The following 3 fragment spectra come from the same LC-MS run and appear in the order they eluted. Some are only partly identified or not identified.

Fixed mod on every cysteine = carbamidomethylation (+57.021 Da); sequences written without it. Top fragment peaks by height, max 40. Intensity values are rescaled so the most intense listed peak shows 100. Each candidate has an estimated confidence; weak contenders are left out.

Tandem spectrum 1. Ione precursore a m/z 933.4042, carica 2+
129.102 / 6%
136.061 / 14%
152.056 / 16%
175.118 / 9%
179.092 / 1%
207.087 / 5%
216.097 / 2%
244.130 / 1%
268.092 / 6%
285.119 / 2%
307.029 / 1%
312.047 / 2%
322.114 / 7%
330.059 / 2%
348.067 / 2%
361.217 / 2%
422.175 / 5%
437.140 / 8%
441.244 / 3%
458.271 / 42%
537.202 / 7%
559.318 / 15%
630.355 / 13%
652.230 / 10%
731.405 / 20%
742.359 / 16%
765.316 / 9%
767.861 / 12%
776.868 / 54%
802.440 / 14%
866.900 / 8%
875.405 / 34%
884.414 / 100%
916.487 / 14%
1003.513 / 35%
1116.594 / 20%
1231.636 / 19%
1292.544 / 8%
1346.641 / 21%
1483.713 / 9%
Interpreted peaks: 175.118: y1 +R, 361.217: y3 +SV, 458.271: y4 +P, 559.318: y5 +T, 630.355: y6 +A, 731.405: y7 +T, 802.440: y8 +A, 916.487: y9 +N, 1003.513: y10 +S, 1116.594: y11 +L, 1231.636: y12 +D, 1346.641: y13 +D, 1483.713: y14 +H, 742.359: y14^2, 216.097: b2 +SQ, 441.244: y4-17, 776.868: y15-98^2, 285.119: b3-98, 422.175: b4-98, 537.202: b5-98, 652.230: b6-98, 765.316: b7-98, 884.414: precursor-98^2, 244.130: int(ATA)
Candidate: SQS[+79.9663]HDDLSNATATPSVR
Estimated confidence: 95%
Competing matches: none
Protein's organism: Homo sapiens

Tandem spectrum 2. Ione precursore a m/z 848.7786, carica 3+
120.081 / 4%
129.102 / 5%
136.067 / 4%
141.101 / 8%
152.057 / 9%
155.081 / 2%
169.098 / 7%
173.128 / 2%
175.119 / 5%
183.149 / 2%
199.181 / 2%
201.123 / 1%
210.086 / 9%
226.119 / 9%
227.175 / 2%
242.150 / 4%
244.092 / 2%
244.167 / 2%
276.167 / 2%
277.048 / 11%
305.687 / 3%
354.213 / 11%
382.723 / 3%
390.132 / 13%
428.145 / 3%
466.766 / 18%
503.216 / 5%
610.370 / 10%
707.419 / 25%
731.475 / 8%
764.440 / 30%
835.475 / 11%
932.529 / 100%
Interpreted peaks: 175.119: y1 +R, 610.370: y5, 305.687: y5^2, 707.419: y6 +P, 354.213: y6^2, 764.440: y7 +G, 382.723: y7^2, 120.081: F immonium
Candidate: EATTEFSVDARALTQTGGPHVKAR at M+2
Estimated confidence: 50%
Competing matches: something unlisted, probability 50%

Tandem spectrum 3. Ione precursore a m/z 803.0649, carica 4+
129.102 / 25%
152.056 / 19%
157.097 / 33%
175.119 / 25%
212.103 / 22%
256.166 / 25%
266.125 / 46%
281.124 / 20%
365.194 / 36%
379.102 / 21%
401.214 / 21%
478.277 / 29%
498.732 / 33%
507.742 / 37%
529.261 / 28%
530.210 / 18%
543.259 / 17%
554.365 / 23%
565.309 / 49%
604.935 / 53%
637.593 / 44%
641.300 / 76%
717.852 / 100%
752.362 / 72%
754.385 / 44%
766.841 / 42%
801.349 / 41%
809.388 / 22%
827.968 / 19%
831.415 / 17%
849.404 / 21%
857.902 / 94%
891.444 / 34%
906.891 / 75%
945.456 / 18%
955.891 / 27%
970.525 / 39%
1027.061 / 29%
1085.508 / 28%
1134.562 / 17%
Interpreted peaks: 175.119: y1 +R, 401.214: y3 +PE, 766.841: y13^2, 955.891: y16^2 +PNS[+79.9663], 637.593: y16^3, 266.125: b3 +AGH, 365.194: b4 +V, 478.277: b5 +L, 565.309: b6 +S, 641.300: y6-98, 754.385: y7-98, 891.444: y8-98, 717.852: y13-98^2, 801.349: y14-98^2, 906.891: y16-98^2, 212.103: int(PN), 379.102: int(PNS[+79.9663])
Candidate: AGHVLSSS[+79.9663]AGNS[+79.9663]APNS[+79.9663]PMAMLHIGS[+79.9663]NPER
Estimated confidence: 30%
Competing matches: AGHVLSS[+79.9663]S[+79.9663]AGNSAPNS[+79.9663]PMAMLHIGS[+79.9663]NPER, probability 20%; AGHVLSS[+79.9663]SAGNS[+79.9663]APNS[+79.9663]PMAMLHIGS[+79.9663]NPER, probability 20%; something unlisted, probability 30%
Localization is not certain.

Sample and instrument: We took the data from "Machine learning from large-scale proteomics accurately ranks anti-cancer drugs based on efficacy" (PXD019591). Taxonomy: Homo sapiens. For digestion, trypsin was used. The instrument used was Q Exactive Plus.